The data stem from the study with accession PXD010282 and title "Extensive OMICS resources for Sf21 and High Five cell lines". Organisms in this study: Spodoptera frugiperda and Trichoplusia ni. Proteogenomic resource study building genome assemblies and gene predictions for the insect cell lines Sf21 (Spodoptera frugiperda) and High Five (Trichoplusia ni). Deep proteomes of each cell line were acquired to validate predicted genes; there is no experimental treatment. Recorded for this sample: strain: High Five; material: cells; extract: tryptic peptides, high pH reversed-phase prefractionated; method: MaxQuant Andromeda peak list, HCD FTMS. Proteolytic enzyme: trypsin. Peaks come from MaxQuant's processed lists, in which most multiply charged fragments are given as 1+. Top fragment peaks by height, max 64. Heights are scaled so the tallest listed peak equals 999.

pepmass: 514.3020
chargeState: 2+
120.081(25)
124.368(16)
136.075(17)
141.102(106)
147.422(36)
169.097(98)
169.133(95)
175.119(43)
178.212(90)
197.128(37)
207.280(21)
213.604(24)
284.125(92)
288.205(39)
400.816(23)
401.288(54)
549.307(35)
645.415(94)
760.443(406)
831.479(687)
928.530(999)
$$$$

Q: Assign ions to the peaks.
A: 175.119 -> y(1)+ +R | 288.205 -> y(2)+ +L | 401.288 -> y(3)+ +L | 645.415 -> y(5)+ +MI | 760.443 -> y(6)+ +D | 831.479 -> y(7)+ +A | 928.530 -> y(8)+ +P | 197.128 -> b(2)+ +VP | 169.133 -> a(2)+ | 141.102 -> PA-CO internal | 169.097 -> PA internal | 284.125 -> PAD internal

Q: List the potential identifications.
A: VPADMILLR - firm

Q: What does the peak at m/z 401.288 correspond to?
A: m/z: 401.288 | Ion: y(3)+ | Description: the last 3 residues (LLR), charge 1+

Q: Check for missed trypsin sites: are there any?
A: It has none.

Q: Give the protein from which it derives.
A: Phospholipid-transporting ATPase (SFRICE_012269, A0A2H1W165, Spodoptera frugiperda), residues 169 to 177 (other genes whose proteins hold it: 2).

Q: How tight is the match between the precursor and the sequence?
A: That is an error of -0.1 ppm, since the calculated m/z is 514.3021.